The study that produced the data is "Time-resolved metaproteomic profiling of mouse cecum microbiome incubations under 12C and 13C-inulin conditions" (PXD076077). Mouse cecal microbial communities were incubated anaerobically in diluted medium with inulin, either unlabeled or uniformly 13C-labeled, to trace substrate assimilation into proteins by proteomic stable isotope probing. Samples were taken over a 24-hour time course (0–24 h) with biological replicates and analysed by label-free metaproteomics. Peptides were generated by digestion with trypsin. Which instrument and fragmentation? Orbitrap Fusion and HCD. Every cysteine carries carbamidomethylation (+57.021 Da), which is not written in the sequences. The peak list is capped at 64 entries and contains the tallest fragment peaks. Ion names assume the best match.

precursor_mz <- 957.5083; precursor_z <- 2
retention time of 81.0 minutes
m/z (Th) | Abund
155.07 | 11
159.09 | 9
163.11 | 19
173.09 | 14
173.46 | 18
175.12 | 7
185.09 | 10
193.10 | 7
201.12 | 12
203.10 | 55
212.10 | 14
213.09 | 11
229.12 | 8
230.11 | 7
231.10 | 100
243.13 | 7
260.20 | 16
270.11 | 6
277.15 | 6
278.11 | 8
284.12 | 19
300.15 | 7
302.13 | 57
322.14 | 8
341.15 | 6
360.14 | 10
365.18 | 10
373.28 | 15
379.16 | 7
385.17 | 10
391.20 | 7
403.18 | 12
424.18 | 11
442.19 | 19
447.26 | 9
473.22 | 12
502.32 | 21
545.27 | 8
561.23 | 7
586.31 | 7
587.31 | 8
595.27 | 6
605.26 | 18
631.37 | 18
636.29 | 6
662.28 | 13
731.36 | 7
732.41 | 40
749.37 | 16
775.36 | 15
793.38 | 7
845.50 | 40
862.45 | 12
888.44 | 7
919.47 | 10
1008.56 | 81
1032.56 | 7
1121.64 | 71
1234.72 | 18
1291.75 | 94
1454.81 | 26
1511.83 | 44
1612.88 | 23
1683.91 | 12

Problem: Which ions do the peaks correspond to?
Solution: 159.09 is imm(W) | 173.09 is int AT | 203.10 is a2 | 212.10 is int ATG-18 | 213.09 is b2-18 | 230.11 is int ATG | 231.10 is b2 | 277.15 is int LY | 278.11 is int GYG | 284.12 is b3-18 | 302.13 is b3 | 322.14 is int TGY | 379.16 is int TGYG | 385.17 is b4-18 | 391.20 is int GYGL | 403.18 is b4 | 442.19 is b5-18 | 447.26 is int YGLL | 605.26 is b6-18 | 631.37 is y5 | 662.28 is b7-18 | 732.41 is y6 | 775.36 is b8-18 | 793.38 is b8 | 845.50 is y7 | 888.44 is b9-18 | 1008.56 is y8 | 1121.64 is y9 | 1234.72 is y10 | 1291.75 is y11 | 1454.81 is y12 | 1511.83 is y13 | 1612.88 is y14 | 1683.91 is y15

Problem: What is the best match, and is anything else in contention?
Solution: TEATGYGLLYLTNALWK (prob. 0.98)

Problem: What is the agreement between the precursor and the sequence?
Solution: Since the calculated m/z is 957.5040, the error works out to +4.5 ppm.

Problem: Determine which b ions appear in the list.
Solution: b2, b3, b4 and b8.

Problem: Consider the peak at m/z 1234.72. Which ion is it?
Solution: The signal at m/z 1234.72 corresponds to y10, namely the last 10 residues (LLYLTNALWK), charge 1+.

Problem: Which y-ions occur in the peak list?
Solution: y5, y6, y7, y8, y9, y10, y11, y12, y13, y14 and y15.